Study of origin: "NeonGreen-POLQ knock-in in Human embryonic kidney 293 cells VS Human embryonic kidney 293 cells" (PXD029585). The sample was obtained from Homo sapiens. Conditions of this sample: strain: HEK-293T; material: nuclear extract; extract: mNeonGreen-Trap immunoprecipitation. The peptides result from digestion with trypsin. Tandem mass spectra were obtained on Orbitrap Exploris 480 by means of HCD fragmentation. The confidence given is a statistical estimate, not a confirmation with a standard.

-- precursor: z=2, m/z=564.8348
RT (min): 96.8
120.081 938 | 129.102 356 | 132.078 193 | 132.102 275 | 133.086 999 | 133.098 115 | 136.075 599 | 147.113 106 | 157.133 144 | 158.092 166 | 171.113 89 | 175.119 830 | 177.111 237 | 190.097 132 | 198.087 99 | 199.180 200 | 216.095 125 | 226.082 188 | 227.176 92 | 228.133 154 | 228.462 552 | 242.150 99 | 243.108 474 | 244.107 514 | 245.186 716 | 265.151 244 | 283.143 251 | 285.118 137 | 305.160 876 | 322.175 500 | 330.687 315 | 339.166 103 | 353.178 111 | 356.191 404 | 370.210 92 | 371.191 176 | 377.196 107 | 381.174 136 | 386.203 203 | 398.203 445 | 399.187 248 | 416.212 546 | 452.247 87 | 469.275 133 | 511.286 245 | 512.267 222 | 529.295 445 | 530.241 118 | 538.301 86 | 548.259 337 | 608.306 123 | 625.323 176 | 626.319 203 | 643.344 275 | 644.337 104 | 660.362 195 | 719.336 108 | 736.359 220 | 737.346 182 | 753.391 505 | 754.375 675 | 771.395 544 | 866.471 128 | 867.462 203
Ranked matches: {"QSSILNQLLL": "99%"}
Elemental formula: C50H89N13O16 | Cleavages seen: 7 of 9 | Source protein: Zinc finger protein 277 (ZNF277, Q9NRM2) | Position in protein: 441-450 | Measured neutral mass: 1127.655 Da | Residues the ladder does not order: Q1-S2, S3-I4
Labelled peaks: 132.102: y(1); 198.087: b(2)-18; 216.095: b(2); 227.176: y(2)-18; 245.186: y(2); 285.118: b(3)-18; 356.191: int LNQ; 398.203: b(4)-18; 399.187: b(4)-17; 416.212: b(4); 469.275: int ILNQ; 511.286: b(5)-18; 512.267: b(5)-17; 529.295: b(5); 625.323: b(6)-18; 626.319: b(6)-17; 643.344: b(6); 753.391: b(7)-18; 754.375: b(7)-17; 771.395: b(7); 866.471: b(8)-18; 867.462: b(8)-17